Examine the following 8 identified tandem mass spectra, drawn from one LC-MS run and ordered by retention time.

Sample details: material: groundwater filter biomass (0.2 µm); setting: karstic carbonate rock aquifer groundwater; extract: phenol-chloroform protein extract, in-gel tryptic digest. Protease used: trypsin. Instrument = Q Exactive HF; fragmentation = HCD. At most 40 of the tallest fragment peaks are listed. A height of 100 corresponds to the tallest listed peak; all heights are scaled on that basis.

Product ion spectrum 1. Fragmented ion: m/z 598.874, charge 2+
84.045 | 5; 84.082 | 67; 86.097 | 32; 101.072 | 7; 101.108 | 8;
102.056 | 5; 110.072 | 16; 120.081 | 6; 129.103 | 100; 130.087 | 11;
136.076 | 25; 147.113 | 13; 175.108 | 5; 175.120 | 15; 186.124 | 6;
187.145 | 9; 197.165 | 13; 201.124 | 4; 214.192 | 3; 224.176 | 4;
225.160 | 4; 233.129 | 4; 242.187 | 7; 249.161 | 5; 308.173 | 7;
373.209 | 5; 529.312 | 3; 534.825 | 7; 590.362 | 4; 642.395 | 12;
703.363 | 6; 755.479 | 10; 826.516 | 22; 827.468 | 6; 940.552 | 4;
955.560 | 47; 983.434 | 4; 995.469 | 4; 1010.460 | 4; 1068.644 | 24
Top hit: KIEAIIRPEK, very strong
PTMs: none
Order not fixed by the main ion series: P8-E9
Fragment assignments:
84.045 | 5 (imm E-H2O); 84.082 | 67 (imm K-NH3); 86.097 | 32 (imm L/I); 101.072 | 7 (n/a); 101.108 | 8 (a1);
102.056 | 5 (imm E); 110.072 | 16 (n/a); 120.081 | 6 (n/a); 129.103 | 100 (y1-H2O); 130.087 | 11 (y1-NH3);
136.076 | 25 (n/a); 147.113 | 13 (y1); 175.108 | 5 (n/a); 175.120 | 15 (n/a); 186.124 | 6 (n/a);
187.145 | 9 (n/a); 197.165 | 13 (n/a); 201.124 | 4 (n/a); 214.192 | 3 (a2); 224.176 | 4 (b2-H2O);
225.160 | 4 (b2-NH3); 233.129 | 4 (n/a); 242.187 | 7 (b2); 249.161 | 5 (n/a); 308.173 | 7 (n/a);
373.209 | 5 (y3); 529.312 | 3 (y4); 534.825 | 7 (y9++); 590.362 | 4 (p-NH3++); 642.395 | 12 (y5);
703.363 | 6 (n/a); 755.479 | 10 (y6); 826.516 | 22 (y7); 827.468 | 6 (n/a); 940.552 | 4 (n/a);
955.560 | 47 (y8); 983.434 | 4 (n/a); 995.469 | 4 (n/a); 1010.460 | 4 (n/a); 1068.644 | 24 (y9)

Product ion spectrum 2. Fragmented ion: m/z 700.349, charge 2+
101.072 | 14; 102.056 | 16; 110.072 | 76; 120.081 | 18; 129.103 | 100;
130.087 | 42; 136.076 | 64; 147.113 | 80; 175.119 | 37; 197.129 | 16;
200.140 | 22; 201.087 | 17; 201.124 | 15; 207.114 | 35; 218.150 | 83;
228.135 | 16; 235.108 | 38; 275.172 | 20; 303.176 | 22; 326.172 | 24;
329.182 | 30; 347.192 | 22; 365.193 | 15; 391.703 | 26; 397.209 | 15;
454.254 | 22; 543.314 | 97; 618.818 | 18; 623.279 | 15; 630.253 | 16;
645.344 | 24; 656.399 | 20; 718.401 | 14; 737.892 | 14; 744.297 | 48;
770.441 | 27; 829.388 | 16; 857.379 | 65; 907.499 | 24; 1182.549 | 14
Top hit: YAEEHNIPVEAK, very strong
PTMs: none
Order not fixed by the main ion series: P8-V9
Fragment assignments:
101.072 | 14 (n/a); 102.056 | 16 (imm E); 110.072 | 76 (imm H); 120.081 | 18 (n/a); 129.103 | 100 (y1-H2O);
130.087 | 42 (y1-NH3); 136.076 | 64 (imm Y); 147.113 | 80 (y1); 175.119 | 37 (n/a); 197.129 | 16 (internal PV);
200.140 | 22 (y2-H2O); 201.087 | 17 (internal AE); 201.124 | 15 (y2-NH3); 207.114 | 35 (a2); 218.150 | 83 (y2);
228.135 | 16 (internal NI); 235.108 | 38 (b2); 275.172 | 20 (n/a); 303.176 | 22 (n/a); 326.172 | 24 (internal PVE);
329.182 | 30 (y3-H2O); 347.192 | 22 (y3); 365.193 | 15 (internal HNI); 391.703 | 26 (n/a); 397.209 | 15 (internal PVEA);
454.254 | 22 (y8++); 543.314 | 97 (y5); 618.818 | 18 (y11++); 623.279 | 15 (n/a); 630.253 | 16 (b5);
645.344 | 24 (n/a); 656.399 | 20 (y6); 718.401 | 14 (n/a); 737.892 | 14 (n/a); 744.297 | 48 (b6);
770.441 | 27 (y7); 829.388 | 16 (a7); 857.379 | 65 (b7); 907.499 | 24 (y8); 1182.549 | 14 (b10)

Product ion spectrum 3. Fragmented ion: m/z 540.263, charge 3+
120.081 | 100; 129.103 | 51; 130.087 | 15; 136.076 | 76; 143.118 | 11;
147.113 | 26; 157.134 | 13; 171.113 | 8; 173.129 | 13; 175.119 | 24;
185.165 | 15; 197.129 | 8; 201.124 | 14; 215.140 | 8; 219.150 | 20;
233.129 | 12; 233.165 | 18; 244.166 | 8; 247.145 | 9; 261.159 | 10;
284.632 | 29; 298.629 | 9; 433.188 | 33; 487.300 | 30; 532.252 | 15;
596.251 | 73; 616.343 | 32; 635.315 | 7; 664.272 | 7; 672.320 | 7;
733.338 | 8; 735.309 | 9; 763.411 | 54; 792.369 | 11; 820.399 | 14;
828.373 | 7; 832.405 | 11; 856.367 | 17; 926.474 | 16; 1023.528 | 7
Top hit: RM[Oxidation]EYPYFESRPK, very strong
PTMs: oxidation on M2
Order not fixed by the main ion series: R1-E3, S9-R10
Fragment assignments:
120.081 | 100 (imm F); 129.103 | 51 (y1-H2O); 130.087 | 15 (y1-NH3); 136.076 | 76 (imm Y); 143.118 | 11 (n/a);
147.113 | 26 (y1); 157.134 | 13 (n/a); 171.113 | 8 (n/a); 173.129 | 13 (n/a); 175.119 | 24 (n/a);
185.165 | 15 (n/a); 197.129 | 8 (n/a); 201.124 | 14 (n/a); 215.140 | 8 (n/a); 219.150 | 20 (n/a);
233.129 | 12 (n/a); 233.165 | 18 (n/a); 244.166 | 8 (y2); 247.145 | 9 (n/a); 261.159 | 10 (n/a);
284.632 | 29 (n/a); 298.629 | 9 (b4++); 433.188 | 33 (b3); 487.300 | 30 (y4); 532.252 | 15 (b4-CH4SO);
596.251 | 73 (b4); 616.343 | 32 (y5); 635.315 | 7 (n/a); 664.272 | 7 (n/a); 672.320 | 7 (n/a);
733.338 | 8 (n/a); 735.309 | 9 (n/a); 763.411 | 54 (y6); 792.369 | 11 (b6-CH4SO); 820.399 | 14 (n/a);
828.373 | 7 (a6); 832.405 | 11 (n/a); 856.367 | 17 (b6); 926.474 | 16 (y7); 1023.528 | 7 (y8)

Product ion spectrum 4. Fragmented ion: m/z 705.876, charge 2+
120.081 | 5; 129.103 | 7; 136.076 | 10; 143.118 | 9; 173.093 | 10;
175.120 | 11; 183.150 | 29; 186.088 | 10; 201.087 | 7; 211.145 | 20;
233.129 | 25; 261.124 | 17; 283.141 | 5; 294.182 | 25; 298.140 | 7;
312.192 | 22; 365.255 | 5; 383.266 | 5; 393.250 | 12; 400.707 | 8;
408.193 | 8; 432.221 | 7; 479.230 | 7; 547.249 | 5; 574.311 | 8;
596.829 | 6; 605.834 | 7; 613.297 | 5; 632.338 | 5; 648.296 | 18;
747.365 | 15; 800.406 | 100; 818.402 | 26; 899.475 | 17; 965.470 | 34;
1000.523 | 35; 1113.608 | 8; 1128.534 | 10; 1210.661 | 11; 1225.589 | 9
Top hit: AEPLTVPEVHYR, very strong
PTMs: none
Order not fixed by the main ion series: A1-E2, P7-E8, V9-Y11
Fragment assignments:
120.081 | 5 (n/a); 129.103 | 7 (n/a); 136.076 | 10 (imm Y); 143.118 | 9 (n/a); 173.093 | 10 (a2);
175.120 | 11 (y1); 183.150 | 29 (internal PL-CO); 186.088 | 10 (n/a); 201.087 | 7 (b2); 211.145 | 20 (internal PL);
233.129 | 25 (n/a); 261.124 | 17 (n/a); 283.141 | 5 (n/a); 294.182 | 25 (internal PLT-H2O); 298.140 | 7 (b3);
312.192 | 22 (internal PLT); 365.255 | 5 (n/a); 383.266 | 5 (n/a); 393.250 | 12 (n/a); 400.707 | 8 (y6++);
408.193 | 8 (n/a); 432.221 | 7 (n/a); 479.230 | 7 (n/a); 547.249 | 5 (n/a); 574.311 | 8 (y4);
596.829 | 6 (y10-H2O++); 605.834 | 7 (y10++); 613.297 | 5 (n/a); 632.338 | 5 (n/a); 648.296 | 18 (n/a);
747.365 | 15 (n/a); 800.406 | 100 (y6); 818.402 | 26 (n/a); 899.475 | 17 (y7); 965.470 | 34 (n/a);
1000.523 | 35 (y8); 1113.608 | 8 (y9); 1128.534 | 10 (n/a); 1210.661 | 11 (y10); 1225.589 | 9 (n/a)

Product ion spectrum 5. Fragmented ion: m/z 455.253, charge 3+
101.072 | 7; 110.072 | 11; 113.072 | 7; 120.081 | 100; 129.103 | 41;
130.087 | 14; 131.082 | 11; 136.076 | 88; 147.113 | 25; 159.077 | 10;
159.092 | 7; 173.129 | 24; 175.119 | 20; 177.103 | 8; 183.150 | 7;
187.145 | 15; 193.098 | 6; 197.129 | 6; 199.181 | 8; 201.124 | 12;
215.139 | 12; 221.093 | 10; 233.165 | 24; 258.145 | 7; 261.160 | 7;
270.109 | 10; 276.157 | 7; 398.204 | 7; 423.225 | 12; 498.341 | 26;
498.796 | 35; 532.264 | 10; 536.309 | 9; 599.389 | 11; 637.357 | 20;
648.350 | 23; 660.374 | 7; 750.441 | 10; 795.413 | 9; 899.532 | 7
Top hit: YGFPGDKTPIIR, very strong
PTMs: none
Order not fixed by the main ion series: Y1-G2, G5-K7, P9-I11
Fragment assignments:
101.072 | 7 (n/a); 110.072 | 11 (n/a); 113.072 | 7 (n/a); 120.081 | 100 (imm F); 129.103 | 41 (n/a);
130.087 | 14 (n/a); 131.082 | 11 (n/a); 136.076 | 88 (imm Y); 147.113 | 25 (n/a); 159.077 | 10 (n/a);
159.092 | 7 (n/a); 173.129 | 24 (n/a); 175.119 | 20 (y1); 177.103 | 8 (n/a); 183.150 | 7 (n/a);
187.145 | 15 (n/a); 193.098 | 6 (a2); 197.129 | 6 (n/a); 199.181 | 8 (n/a); 201.124 | 12 (n/a);
215.139 | 12 (n/a); 221.093 | 10 (b2); 233.165 | 24 (n/a); 258.145 | 7 (n/a); 261.160 | 7 (n/a);
270.109 | 10 (internal PGD); 276.157 | 7 (n/a); 398.204 | 7 (internal PGDK); 423.225 | 12 (n/a); 498.341 | 26 (y4);
498.796 | 35 (y9++); 532.264 | 10 (n/a); 536.309 | 9 (n/a); 599.389 | 11 (y5); 637.357 | 20 (n/a);
648.350 | 23 (n/a); 660.374 | 7 (n/a); 750.441 | 10 (n/a); 795.413 | 9 (n/a); 899.532 | 7 (y8)

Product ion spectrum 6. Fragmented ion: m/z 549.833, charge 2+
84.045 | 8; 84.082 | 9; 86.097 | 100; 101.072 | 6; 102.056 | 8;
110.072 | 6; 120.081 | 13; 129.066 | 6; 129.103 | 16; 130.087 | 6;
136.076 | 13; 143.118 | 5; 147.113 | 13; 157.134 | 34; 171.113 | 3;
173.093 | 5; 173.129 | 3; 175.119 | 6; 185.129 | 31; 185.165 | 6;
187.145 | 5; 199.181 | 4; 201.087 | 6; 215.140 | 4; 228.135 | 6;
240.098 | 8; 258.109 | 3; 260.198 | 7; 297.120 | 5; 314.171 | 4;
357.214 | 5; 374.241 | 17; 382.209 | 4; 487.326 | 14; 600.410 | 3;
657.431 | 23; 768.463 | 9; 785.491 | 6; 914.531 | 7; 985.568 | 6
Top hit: LAEQGLINLK, very strong
PTMs: none
Order not fixed by the main ion series: none
Fragment assignments:
84.045 | 8 (imm E-H2O); 84.082 | 9 (imm K-NH3); 86.097 | 100 (imm L/I); 101.072 | 6 (imm Q); 102.056 | 8 (imm E);
110.072 | 6 (n/a); 120.081 | 13 (n/a); 129.066 | 6 (n/a); 129.103 | 16 (y1-H2O); 130.087 | 6 (y1-NH3);
136.076 | 13 (n/a); 143.118 | 5 (internal GL-CO); 147.113 | 13 (y1); 157.134 | 34 (a2); 171.113 | 3 (internal GL);
173.093 | 5 (internal AE-CO); 173.129 | 3 (n/a); 175.119 | 6 (n/a); 185.129 | 31 (b2); 185.165 | 6 (n/a);
187.145 | 5 (n/a); 199.181 | 4 (n/a); 201.087 | 6 (internal AE); 215.140 | 4 (n/a); 228.135 | 6 (internal IN);
240.098 | 8 (internal EQ-H2O); 258.109 | 3 (internal EQ); 260.198 | 7 (y2); 297.120 | 5 (n/a); 314.171 | 4 (b3);
357.214 | 5 (y3-NH3); 374.241 | 17 (y3); 382.209 | 4 (n/a); 487.326 | 14 (y4); 600.410 | 3 (y5);
657.431 | 23 (y6); 768.463 | 9 (y7-NH3); 785.491 | 6 (y7); 914.531 | 7 (y8); 985.568 | 6 (y9)

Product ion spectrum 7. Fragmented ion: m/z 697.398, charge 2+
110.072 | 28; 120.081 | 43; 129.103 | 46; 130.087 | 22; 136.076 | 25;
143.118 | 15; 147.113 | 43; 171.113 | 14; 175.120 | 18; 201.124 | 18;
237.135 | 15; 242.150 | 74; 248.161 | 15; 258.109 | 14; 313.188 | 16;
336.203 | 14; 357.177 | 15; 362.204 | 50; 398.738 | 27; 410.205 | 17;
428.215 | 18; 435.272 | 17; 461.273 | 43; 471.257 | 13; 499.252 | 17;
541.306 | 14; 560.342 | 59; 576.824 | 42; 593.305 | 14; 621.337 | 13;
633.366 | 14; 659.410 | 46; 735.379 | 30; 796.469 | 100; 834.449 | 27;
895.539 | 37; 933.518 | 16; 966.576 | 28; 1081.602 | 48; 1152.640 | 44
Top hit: AGIADAVHVVVGGTK, very strong
PTMs: none
Order not fixed by the main ion series: A1-G2
Fragment assignments:
110.072 | 28 (imm H); 120.081 | 43 (n/a); 129.103 | 46 (y1-H2O); 130.087 | 22 (y1-NH3); 136.076 | 25 (n/a);
143.118 | 15 (internal GI-CO); 147.113 | 43 (y1); 171.113 | 14 (internal GI); 175.120 | 18 (n/a); 201.124 | 18 (n/a);
237.135 | 15 (internal VH); 242.150 | 74 (b3); 248.161 | 15 (y2); 258.109 | 14 (internal ADA); 313.188 | 16 (b4);
336.203 | 14 (internal VHV); 357.177 | 15 (internal GIAD); 362.204 | 50 (y4); 398.738 | 27 (y8++); 410.205 | 17 (b5-H2O);
428.215 | 18 (b5); 435.272 | 17 (internal VHVV); 461.273 | 43 (y5); 471.257 | 13 (a6); 499.252 | 17 (b6);
541.306 | 14 (y11++); 560.342 | 59 (y6); 576.824 | 42 (y12++); 593.305 | 14 (n/a); 621.337 | 13 (n/a);
633.366 | 14 (y13++); 659.410 | 46 (y7); 735.379 | 30 (b8); 796.469 | 100 (y8); 834.449 | 27 (b9);
895.539 | 37 (y9); 933.518 | 16 (b10); 966.576 | 28 (y10); 1081.602 | 48 (y11); 1152.640 | 44 (y12)

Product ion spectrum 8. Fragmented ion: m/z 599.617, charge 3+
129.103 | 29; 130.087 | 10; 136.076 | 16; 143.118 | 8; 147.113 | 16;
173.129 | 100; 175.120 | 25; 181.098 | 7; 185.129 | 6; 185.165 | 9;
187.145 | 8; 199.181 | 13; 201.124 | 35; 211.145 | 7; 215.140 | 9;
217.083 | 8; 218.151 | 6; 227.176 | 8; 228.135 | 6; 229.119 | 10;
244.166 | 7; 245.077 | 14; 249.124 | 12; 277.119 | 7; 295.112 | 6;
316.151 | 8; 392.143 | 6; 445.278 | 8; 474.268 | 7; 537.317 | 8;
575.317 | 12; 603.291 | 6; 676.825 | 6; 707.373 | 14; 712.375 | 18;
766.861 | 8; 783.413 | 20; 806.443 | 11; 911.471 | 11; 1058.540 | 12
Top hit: SLDEFM[Oxidation]FQAHTLADR, very strong
PTMs: oxidation on M6
Order not fixed by the main ion series: S1-L2, A13-D14
Fragment assignments:
129.103 | 29 (n/a); 130.087 | 10 (n/a); 136.076 | 16 (n/a); 143.118 | 8 (n/a); 147.113 | 16 (n/a);
173.129 | 100 (a2); 175.120 | 25 (y1); 181.098 | 7 (y3++); 185.129 | 6 (internal LA); 185.165 | 9 (n/a);
187.145 | 8 (internal TL-CO); 199.181 | 13 (n/a); 201.124 | 35 (b2); 211.145 | 7 (n/a); 215.140 | 9 (internal TL);
217.083 | 8 (internal DE-CO); 218.151 | 6 (n/a); 227.176 | 8 (n/a); 228.135 | 6 (n/a); 229.119 | 10 (internal LD);
244.166 | 7 (n/a); 245.077 | 14 (internal DE); 249.124 | 12 (internal EF-CO); 277.119 | 7 (internal EF); 295.112 | 6 (internal FM[Oxidation]);
316.151 | 8 (b3); 392.143 | 6 (internal DEF); 445.278 | 8 (n/a); 474.268 | 7 (y4); 537.317 | 8 (n/a);
575.317 | 12 (y5); 603.291 | 6 (y10++); 676.825 | 6 (y11++); 707.373 | 14 (n/a); 712.375 | 18 (y6);
766.861 | 8 (n/a); 783.413 | 20 (y7); 806.443 | 11 (n/a); 911.471 | 11 (y8); 1058.540 | 12 (y9)